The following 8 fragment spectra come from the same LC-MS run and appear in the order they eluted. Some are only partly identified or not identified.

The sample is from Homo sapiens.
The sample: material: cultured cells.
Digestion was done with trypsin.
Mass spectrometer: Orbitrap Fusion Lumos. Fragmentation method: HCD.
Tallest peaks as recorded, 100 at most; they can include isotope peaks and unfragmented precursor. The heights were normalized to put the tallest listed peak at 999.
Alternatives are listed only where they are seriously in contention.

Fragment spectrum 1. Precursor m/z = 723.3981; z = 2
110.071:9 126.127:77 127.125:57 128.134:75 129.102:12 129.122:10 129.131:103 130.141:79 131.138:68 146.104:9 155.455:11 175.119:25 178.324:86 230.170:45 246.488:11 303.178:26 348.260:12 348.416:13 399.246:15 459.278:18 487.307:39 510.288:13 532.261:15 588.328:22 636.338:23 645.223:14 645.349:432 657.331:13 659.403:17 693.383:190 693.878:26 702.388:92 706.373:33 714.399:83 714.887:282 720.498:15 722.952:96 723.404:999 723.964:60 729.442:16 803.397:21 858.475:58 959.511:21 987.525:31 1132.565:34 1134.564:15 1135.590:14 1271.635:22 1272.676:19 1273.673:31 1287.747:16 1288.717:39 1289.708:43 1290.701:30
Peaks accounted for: 175.119 y1+ +R, 303.178 y3+ +AG, 459.278 y4+ +R, 487.307 b2+ +K[TMT6plex]E, 858.475 b5+ +LEE, 987.525 b6+ +E, 636.338 b9++ +RAG, 714.399 p-H2O++, 714.887 p-NH3++, 723.404 p++, 230.170 tag ion, 126.127 reporter ion, 127.125 reporter ion, 128.134 reporter ion, 129.131 reporter ion, 130.141 reporter ion, 131.138 reporter ion
First choice: K[TMT6plex]ELEEERAGR
Match probability: 0.75
Runners-up: [TMT6plex]-KELEEERAGR - 0.10
The peaks do not settle the modification site.
From protein: Nuclear mitotic apparatus protein 1 (NUMA1, Q14980)

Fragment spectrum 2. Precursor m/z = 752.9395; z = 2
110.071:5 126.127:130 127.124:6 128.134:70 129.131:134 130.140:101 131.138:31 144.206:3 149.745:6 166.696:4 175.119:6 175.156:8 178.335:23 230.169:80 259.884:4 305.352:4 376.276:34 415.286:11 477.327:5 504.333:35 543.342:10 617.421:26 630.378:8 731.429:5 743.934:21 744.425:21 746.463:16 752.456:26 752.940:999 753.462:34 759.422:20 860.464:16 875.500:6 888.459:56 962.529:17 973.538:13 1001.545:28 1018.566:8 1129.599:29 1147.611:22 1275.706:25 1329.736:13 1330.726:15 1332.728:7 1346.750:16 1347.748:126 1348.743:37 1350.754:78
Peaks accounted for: 376.276 y1+ +K[TMT6plex], 504.333 y2+ +Q, 617.421 y3+ +I, 746.463 y4+ +E, 875.500 y5+ +E, 962.529 y6+ +S, 1147.611 y8+ +GQ, 415.286 b2+ +K[TMT6plex]G, 543.342 b3+ +Q, 630.378 b4+ +S, 759.422 b5+ +E, 888.459 b6+ +E, 1001.545 b7+ +I, 1129.599 b8+ +Q, 731.429 a5+, 860.464 a6+, 743.934 p-H2O++, 744.425 p-NH3++, 752.940 p++, 230.169 tag ion, 126.127 reporter ion, 127.124 reporter ion, 128.134 reporter ion, 129.131 reporter ion, 130.140 reporter ion, 131.138 reporter ion
First choice: K[TMT6plex]GQSEEIQK[TMT6plex]
Match probability: 0.75
Runners-up: [TMT6plex]-KGQSEEIQK[TMT6plex] - 0.25
The peaks do not settle the modification site.
From protein: Large ribosomal subunit protein eL24 (RPL24, P83731)

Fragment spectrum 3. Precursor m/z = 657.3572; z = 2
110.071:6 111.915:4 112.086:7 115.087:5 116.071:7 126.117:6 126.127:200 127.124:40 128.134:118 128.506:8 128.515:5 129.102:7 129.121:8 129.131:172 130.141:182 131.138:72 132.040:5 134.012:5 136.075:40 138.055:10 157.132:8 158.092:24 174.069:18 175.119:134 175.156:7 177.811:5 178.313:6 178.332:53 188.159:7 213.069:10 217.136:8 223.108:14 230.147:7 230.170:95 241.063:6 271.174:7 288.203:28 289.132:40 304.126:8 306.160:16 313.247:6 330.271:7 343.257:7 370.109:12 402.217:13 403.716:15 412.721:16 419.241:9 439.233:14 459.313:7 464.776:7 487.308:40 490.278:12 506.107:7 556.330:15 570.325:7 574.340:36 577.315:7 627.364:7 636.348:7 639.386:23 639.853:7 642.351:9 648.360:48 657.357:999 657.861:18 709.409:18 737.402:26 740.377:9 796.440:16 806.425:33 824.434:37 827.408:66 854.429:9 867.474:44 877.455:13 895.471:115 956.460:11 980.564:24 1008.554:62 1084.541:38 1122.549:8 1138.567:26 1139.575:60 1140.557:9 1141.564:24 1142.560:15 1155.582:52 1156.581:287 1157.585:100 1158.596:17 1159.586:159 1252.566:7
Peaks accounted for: 175.119 y1+ +R, 306.160 y2+ +M, 419.241 y3+ +L, 490.278 y4+ +A, 577.315 y5+ +S, 740.377 y6+ +Y, 827.408 y7+ +S, 956.460 y8+ +E, 487.308 b2+ +[TMT6plex]-KE, 574.340 b3+ +S, 737.402 b4+ +Y, 824.434 b5+ +S, 412.721 b5++, 895.471 b6+ +A, 1008.554 b7+ +L, 158.092 y1-NH3+, 289.132 y2-NH3+, 402.217 y3-NH3+, 556.330 b3-H2O+, 806.425 b5-H2O+, 403.716 b5-H2O++, 877.455 b6-H2O+, 439.233 b6-H2O++, 330.271 a1+, 459.313 a2+, 709.409 a4+, 796.440 a5+, 867.474 a6+, 980.564 a7+, 648.360 p-H2O++, 657.357 p++, 112.086 immonium R-NH3, 136.075 immonium Y, 230.170 tag ion, 126.117 reporter ion, 126.127 reporter ion, 127.124 reporter ion, 128.134 reporter ion, 129.131 reporter ion, 130.141 reporter ion, 131.138 reporter ion, 657.861 p++ isotope
First choice: [TMT6plex]-KESYSALMR
Match probability: 0.75
Runners-up: K[TMT6plex]ESYSALMR - 0.25
The peaks do not settle the modification site.
From protein: Plectin (PLEC, Q15149)

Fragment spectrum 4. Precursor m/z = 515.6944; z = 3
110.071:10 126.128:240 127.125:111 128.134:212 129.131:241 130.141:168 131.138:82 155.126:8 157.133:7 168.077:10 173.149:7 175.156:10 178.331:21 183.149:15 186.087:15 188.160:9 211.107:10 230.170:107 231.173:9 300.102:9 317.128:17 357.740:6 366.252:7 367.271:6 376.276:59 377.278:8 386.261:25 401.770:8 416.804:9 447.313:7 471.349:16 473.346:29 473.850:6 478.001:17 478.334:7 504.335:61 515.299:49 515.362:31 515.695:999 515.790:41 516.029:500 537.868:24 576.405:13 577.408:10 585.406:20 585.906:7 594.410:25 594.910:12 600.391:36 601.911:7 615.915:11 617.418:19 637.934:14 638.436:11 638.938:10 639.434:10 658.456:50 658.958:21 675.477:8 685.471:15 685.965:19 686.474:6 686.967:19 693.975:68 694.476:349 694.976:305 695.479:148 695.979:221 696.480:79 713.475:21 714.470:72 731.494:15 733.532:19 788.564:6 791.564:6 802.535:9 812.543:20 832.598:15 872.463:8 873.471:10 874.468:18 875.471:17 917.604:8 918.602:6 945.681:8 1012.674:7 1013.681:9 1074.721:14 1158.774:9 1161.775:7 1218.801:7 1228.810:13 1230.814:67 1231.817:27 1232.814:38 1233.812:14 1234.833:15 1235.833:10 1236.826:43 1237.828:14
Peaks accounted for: 376.276 y1+ +K[TMT6plex], 733.532 y2+ +K[TMT6plex], 367.271 y2++, 832.598 y3+ +V, 416.804 y3++, 945.681 y4+ +I, 473.346 y4++, 1074.721 y5+ +E, 537.868 y5++, 478.001 y6+++ +K[TMT6plex], 471.349 b2+ +IK[TMT6plex], 600.391 b3+ +E, 713.475 b4+ +I, 812.543 b5+ +V, 585.406 b6++ +K[TMT6plex], 515.695 p+++, 230.170 tag ion, 126.128 reporter ion, 127.125 reporter ion, 128.134 reporter ion, 129.131 reporter ion, 130.141 reporter ion, 131.138 reporter ion, 231.173 tag ion isotope, 377.278 y1+ isotope, 473.850 y4++ isotope, 478.334 y6+++ isotope, 516.029 p+++ isotope, 585.906 b6++ isotope
First choice: IK[TMT6plex]EIVK[TMT6plex]K[TMT6plex]
Match probability: 0.95
Runners-up: none in contention
Modifications: a TMT 6/10/11-plex tag on K2, a TMT 6/10/11-plex tag on K6 and a TMT 6/10/11-plex tag on K7
Calculated monoisotopic mass: 1544.0634 Da

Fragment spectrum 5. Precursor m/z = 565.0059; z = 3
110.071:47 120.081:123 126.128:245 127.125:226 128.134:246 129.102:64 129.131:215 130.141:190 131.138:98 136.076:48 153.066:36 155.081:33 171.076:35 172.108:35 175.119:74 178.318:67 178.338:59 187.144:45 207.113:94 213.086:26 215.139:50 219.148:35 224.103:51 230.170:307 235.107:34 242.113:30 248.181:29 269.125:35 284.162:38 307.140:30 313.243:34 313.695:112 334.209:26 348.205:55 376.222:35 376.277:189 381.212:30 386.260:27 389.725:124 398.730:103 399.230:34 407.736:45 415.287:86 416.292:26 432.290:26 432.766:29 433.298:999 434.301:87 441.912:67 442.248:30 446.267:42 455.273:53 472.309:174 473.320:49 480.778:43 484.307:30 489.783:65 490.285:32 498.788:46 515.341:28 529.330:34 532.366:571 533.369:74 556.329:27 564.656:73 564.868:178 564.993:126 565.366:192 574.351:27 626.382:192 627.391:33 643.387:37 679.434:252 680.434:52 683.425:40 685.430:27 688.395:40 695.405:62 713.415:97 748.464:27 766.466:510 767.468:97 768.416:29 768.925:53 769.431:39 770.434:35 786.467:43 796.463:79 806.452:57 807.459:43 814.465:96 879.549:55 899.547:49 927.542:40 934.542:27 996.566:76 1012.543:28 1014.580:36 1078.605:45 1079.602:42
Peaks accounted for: 376.277 y1+ +K[TMT6plex], 433.298 y2+ +G, 532.366 y3+ +V, 679.434 y4+ +F, 766.466 y5+ +S, 879.549 y6+ +L, 415.287 b2+ +K[TMT6plex]G, 472.309 b3+ +G, 626.382 b5+ +PG, 313.695 b5++, 713.415 b6+ +S, 814.465 b7+ +T, 407.736 b7++, 927.542 b8+ +L, 1014.580 b9+ +S, 515.341 y3-NH3+, 695.405 b6-H2O+, 348.205 b6-H2O++, 398.730 b7-H2O++, 996.566 b9-H2O+, 498.788 b9-H2O++, 786.467 a7+, 899.547 a8+, 155.081 GP internal, 187.144 TL-CO internal, 207.113 SF-CO internal, 215.139 TL internal, 224.103 PGS-H2O internal, 235.107 SF internal, 242.113 PGS internal, 269.125 GGPG internal, 120.081 immonium F, 230.170 tag ion, 126.128 reporter ion, 127.125 reporter ion, 128.134 reporter ion, 129.131 reporter ion, 130.141 reporter ion, 131.138 reporter ion, 399.230 b7-H2O++ isotope, 416.292 b2+ isotope, 434.301 y2+ isotope, 533.369 y3+ isotope, 627.391 b5+ isotope, 680.434 y4+ isotope, 767.468 y5+ isotope
First choice: K[TMT6plex]GGPGSTLSFVGK[TMT6plex]
Match probability: 0.90
Runners-up: [TMT6plex]-KGGPGSTLSFVGK[TMT6plex] - 0.05
The peaks do not settle the modification site.
Modifications: a TMT 6/10/11-plex tag on K1 and a TMT 6/10/11-plex tag on K13
Calculated monoisotopic mass: 1691.9976 Da
From protein: Telomerase RNA component interacting RNase (TRIR, Q9BQ61)

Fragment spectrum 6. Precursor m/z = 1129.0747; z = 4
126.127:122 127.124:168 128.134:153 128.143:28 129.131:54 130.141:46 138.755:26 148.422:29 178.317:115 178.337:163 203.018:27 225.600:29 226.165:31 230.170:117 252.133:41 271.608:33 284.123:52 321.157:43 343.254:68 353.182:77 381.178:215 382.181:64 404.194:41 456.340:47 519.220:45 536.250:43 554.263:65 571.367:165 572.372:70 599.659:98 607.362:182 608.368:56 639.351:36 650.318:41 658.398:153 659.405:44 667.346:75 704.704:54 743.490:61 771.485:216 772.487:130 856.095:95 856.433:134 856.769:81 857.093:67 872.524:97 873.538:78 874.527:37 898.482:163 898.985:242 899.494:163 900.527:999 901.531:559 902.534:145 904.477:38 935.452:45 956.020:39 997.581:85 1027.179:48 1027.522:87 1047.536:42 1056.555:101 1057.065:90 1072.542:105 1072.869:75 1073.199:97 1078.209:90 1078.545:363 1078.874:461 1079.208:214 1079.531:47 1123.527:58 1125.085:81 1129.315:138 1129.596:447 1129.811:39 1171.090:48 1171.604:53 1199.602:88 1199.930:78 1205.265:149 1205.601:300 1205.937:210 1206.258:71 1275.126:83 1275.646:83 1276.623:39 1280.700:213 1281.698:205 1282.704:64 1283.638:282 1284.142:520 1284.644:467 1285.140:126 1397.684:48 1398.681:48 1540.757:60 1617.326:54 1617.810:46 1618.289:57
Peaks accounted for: 607.362 y4+, 898.482 y13++, 1171.090 y18++, 1284.142 y20++ +PE, 1397.684 y22++ +NI, 1027.179 y25+++ +PST, 1617.326 y27++ +PG, 1078.545 y27+++, 1205.265 y31+++, 343.254 b1+ +[TMT6plex]-L, 456.340 b2+ +L, 571.367 b3+ +D, 658.398 b4+ +S, 771.485 b5+ +L, 900.527 b6+ +E, 997.581 b7+ +P, 1280.700 b10+ +PGE, 353.182 y5-NH3++, 1047.536 y16-NH3++, 1275.126 y20-H2O++, 743.490 a5+, 252.133 PPG internal, 284.123 PGE internal, 381.178 EPPG internal, 554.263 PGPSTN internal, 230.170 tag ion, 126.127 reporter ion, 127.124 reporter ion, 128.134 reporter ion, 129.131 reporter ion, 130.141 reporter ion, 382.181 EPPG internal isotope, 572.372 b3+ isotope, 608.368 y4+ isotope, 659.405 b4+ isotope, 772.487 b5+ isotope, 898.985 y13++ isotope, 899.494 y13++ 2nd isotope, 901.531 b6+ isotope, 902.534 b6+ 2nd isotope, 1027.522 y25+++ isotope, 1078.874 y27+++ isotope, 1079.208 y27+++ 2nd isotope, 1205.601 y31+++ isotope, 1205.937 y31+++ 2nd isotope, 1281.698 b10+ isotope, 1282.704 b10+ 2nd isotope, 1284.644 y20++ isotope, 1285.140 y20++ 2nd isotope
First choice: [TMT6plex]-LLDSLEPPGEPGPSTNIPEN[Deamidated]DTVDGREEK[TMT6plex]SASDSSGK[TMT6plex]
Match probability: 0.15
Runners-up: [TMT6plex]-LLDSLEPPGEPGPSTNIPENDTVDGREEK[TMT6plex]SASDSSGK[TMT6plex] selected as M+1 - 0.15; [TMT6plex]-LLDSLEPPGEPGPSTN[Deamidated]IPENDTVDGREEK[TMT6plex]SASDSSGK[TMT6plex] - 0.05

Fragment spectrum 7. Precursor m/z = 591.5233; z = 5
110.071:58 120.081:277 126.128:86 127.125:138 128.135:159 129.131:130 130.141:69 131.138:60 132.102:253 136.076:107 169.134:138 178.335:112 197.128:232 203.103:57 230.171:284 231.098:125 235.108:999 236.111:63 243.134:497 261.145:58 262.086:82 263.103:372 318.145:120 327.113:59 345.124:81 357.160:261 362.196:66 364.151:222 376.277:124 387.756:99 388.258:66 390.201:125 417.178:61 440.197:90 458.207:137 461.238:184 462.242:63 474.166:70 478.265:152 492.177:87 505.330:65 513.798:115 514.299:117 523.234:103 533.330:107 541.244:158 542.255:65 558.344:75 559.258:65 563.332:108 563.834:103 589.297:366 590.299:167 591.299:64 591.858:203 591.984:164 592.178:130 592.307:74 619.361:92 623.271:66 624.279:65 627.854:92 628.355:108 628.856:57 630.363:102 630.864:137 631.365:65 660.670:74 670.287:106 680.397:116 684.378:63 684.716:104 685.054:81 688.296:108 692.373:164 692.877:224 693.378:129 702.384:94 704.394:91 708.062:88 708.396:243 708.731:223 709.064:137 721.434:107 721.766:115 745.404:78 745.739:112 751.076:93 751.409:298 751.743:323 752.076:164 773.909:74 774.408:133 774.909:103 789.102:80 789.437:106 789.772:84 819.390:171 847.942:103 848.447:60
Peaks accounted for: 376.277 y1+ +K[TMT6plex], 387.756 y4++ +LER, 513.798 y6++ +HD, 563.332 y7++ +V, 627.854 y8++ +E, 692.373 y9++ +E, 773.909 y10++ +Y, 684.378 y12+++ +K[TMT6plex]F, 708.062 y13+++ +A, 751.076 y14+++ +E, 390.201 b1+ +[TMT6plex]-C[Carbamidomethyl], 461.238 b2+ +A, 589.297 b3+ +Q, 702.384 b4+ +I, 630.363 b7++ +EAK[TMT6plex], 558.344 EAK[TMT6plex] internal, 110.071 immonium H, 120.081 immonium F, 136.076 immonium Y, 230.171 tag ion, 126.128 reporter ion, 127.125 reporter ion, 128.135 reporter ion, 129.131 reporter ion, 130.141 reporter ion, 131.138 reporter ion, 388.258 y4++ isotope, 462.242 b2+ isotope, 514.299 y6++ isotope, 563.834 y7++ isotope, 590.299 b3+ isotope, 591.299 b3+ 2nd isotope, 628.355 y8++ isotope, 628.856 y8++ 2nd isotope, 630.864 b7++ isotope, 631.365 b7++ 2nd isotope, 684.716 y12+++ isotope, 685.054 y12+++ 2nd isotope, 692.877 y9++ isotope, 693.378 y9++ 2nd isotope, 708.396 y13+++ isotope, 708.731 y13+++ 2nd isotope, 709.064 y13+++ 3rd isotope, 751.409 y14+++ isotope, 751.743 y14+++ 2nd isotope, 752.076 y14+++ 3rd isotope, 774.408 y10++ isotope, 774.909 y10++ 2nd isotope
First choice: [TMT6plex]-C[Carbamidomethyl]AQIEAK[TMT6plex]FYEEVHDLERK[TMT6plex] selected as M+1
Match probability: 0.99
Runners-up: none in contention
Modifications: a TMT 6/10/11-plex tag on the N-terminus, carbamidomethylation on C1, a TMT 6/10/11-plex tag on K7 and a TMT 6/10/11-plex tag on K18
Calculated monoisotopic mass: 2951.5784 Da
From protein: Nucleosome assembly protein 1-like 1 (NAP1L1, P55209)

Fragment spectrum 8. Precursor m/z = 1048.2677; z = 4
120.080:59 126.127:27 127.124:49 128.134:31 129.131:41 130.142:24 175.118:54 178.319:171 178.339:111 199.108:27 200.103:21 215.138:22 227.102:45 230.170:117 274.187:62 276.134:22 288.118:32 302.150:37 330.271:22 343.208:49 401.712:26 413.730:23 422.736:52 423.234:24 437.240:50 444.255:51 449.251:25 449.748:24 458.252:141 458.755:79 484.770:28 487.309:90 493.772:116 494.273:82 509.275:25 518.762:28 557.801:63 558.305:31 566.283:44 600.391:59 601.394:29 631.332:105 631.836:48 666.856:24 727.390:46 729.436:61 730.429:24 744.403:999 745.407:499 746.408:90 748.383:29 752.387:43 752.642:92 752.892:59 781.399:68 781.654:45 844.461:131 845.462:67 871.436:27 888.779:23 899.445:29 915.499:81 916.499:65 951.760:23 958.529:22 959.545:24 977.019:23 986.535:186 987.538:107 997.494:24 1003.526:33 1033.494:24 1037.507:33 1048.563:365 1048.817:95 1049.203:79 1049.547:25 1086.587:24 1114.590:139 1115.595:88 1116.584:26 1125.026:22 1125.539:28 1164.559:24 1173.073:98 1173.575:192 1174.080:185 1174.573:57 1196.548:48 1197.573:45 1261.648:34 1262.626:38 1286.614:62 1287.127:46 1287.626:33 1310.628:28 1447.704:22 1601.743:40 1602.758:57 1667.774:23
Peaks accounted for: 175.118 y1+ +R, 274.187 y2+ +V, 744.403 y6+, 1033.494 y9+ +SSD, 1196.548 y10+ +Y, 1173.073 y20++, 1602.758 y28++, 1197.573 y32+++, 487.309 b2+ +K[TMT6plex]E, 600.391 b3+ +I, 729.436 b4+ +E, 844.461 b5+ +D, 422.736 b5++, 915.499 b6+ +A, 458.252 b6++, 986.535 b7+ +A, 493.772 b7++, 1114.590 b8+ +Q, 557.801 b8++, 1261.648 b9+ +F, 631.332 b9++, 666.856 b10++ +A, 752.892 b12++ +TA, 1262.626 b21++, 727.390 y6-NH3+, 1164.559 y20-NH3++, 413.730 b5-H2O++, 449.251 b6-H2O++, 484.770 b7-H2O++, 330.271 a1+, 199.108 PE-CO internal, 200.103 AQ internal, 227.102 PE internal, 276.134 QF internal, 288.118 TAD internal, 437.240 EPPL internal, 566.283 PPLEE internal, 120.080 immonium F, 230.170 tag ion, 126.127 reporter ion, 127.124 reporter ion, 128.134 reporter ion, 129.131 reporter ion, 130.142 reporter ion, 423.234 b5++ isotope, 449.748 b6-H2O++ isotope, 458.755 b6++ isotope, 494.273 b7++ isotope, 558.305 b8++ isotope, 601.394 b3+ isotope, 631.836 b9++ isotope, 745.407 y6+ isotope, 746.408 y6+ 2nd isotope, 845.462 b5+ isotope, 916.499 b6+ isotope, 987.538 b7+ isotope, 1115.595 b8+ isotope, 1173.575 y20++ isotope, 1174.080 y20++ 2nd isotope, 1174.573 y20++ 3rd isotope
First choice: K[TMT6plex]EIEDAAQFATADPEPPLEELGYHIYSSDPPFEVR
Match probability: 0.95
Runners-up: none in contention
Modifications: a TMT 6/10/11-plex tag on K1
Calculated monoisotopic mass: 4189.0371 Da
From protein: Pyruvate dehydrogenase E1 component subunit alpha, somatic form, mitochondrial (PDHA1, P08559)